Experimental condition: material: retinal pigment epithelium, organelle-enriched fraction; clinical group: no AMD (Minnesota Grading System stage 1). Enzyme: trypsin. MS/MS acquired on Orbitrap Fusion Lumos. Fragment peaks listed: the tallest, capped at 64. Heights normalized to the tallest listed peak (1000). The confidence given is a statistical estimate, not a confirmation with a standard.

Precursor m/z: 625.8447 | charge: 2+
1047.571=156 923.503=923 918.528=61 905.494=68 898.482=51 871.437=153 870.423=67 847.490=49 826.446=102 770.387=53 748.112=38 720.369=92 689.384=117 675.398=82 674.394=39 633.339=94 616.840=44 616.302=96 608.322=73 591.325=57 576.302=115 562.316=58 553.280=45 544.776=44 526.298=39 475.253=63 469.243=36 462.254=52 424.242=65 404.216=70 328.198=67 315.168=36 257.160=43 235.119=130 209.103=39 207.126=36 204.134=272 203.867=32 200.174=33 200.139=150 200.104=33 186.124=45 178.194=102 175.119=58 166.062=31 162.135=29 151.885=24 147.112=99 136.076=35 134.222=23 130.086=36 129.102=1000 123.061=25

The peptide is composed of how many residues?
It has 13 residues.

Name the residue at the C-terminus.
The residue is lysine (K).

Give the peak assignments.
| m/z | ion |
|---|---|
| 129.102 | y1-H2O |
| 923.503 | y9 |
| 204.134 | y2 |
| 1047.571 | b11 |
| 200.139 | internal-AK |
| 235.119 | internal-PH |
| 689.384 | y7 |
| 576.302 | y6 |
| 826.446 | y8 |
| 147.112 | y1 |
| 675.398 | b7 |
| 404.216 | y4 |
| 905.494 | y9-H2O |
| 328.198 | b4 |
| 424.242 | b9++ |
| 475.253 | y5 |
| 918.528 | b10 |
| 562.316 | b6 |
| 591.325 | internal-PHITAA |
| 462.254 | y9++ |
| 847.490 | b9 |
| 186.124 | y2-H2O |
| 616.840 | precursor-H2O++ |
| 526.298 | y10++ |
| 130.086 | y1-NH3 |
| 315.168 | y3-H2O |
| 207.126 | internal-PH-CO |
| 200.104 | b3 |

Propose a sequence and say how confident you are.
AGAKPHITAAEGK (confidence 99%)

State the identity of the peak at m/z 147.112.
The identity of the m/z 147.112 peak is y1: the last residue (K), charge 1+.

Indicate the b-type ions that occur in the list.
b3, b4, b6, b7, b9, b10 and b11.

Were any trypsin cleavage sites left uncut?
Count: 0.

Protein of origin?
MICOS complex subunit MIC60 (IMMT, Q16891), residues 318 to 330.